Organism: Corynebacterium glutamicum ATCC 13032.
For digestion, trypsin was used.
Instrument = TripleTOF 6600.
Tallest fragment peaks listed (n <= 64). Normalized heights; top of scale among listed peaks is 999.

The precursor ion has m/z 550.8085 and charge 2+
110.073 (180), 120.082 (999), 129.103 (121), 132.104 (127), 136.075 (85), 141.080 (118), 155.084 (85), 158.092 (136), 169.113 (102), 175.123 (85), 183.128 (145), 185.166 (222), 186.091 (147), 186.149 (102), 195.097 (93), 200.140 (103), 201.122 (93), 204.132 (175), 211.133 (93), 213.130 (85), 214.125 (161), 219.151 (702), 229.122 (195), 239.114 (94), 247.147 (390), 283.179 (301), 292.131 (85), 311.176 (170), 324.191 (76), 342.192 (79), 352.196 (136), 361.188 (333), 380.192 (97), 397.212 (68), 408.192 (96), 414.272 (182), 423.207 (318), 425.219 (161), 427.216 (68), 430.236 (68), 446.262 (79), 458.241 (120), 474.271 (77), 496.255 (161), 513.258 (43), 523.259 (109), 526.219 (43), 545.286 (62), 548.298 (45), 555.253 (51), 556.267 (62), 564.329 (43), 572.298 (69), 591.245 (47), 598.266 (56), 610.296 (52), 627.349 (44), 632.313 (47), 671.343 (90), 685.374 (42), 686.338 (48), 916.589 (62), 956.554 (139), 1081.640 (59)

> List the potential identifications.
FVNLPGGVNAL, probability 0.99

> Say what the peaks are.
132.104 = y(1), 627.349 = y(7), 247.147 = b(2), 361.188 = b(3), 474.271 = b(4), 685.374 = b(7), 513.258 = y(6)-NH3, 219.151 = a(2), 311.176 = PGGV internal, 425.219 = PGGVN internal, 496.255 = PGGVNA internal, 120.082 = imm. F

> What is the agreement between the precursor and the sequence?
From the calculated m/z, 550.8086, an error of -0.1 ppm follows.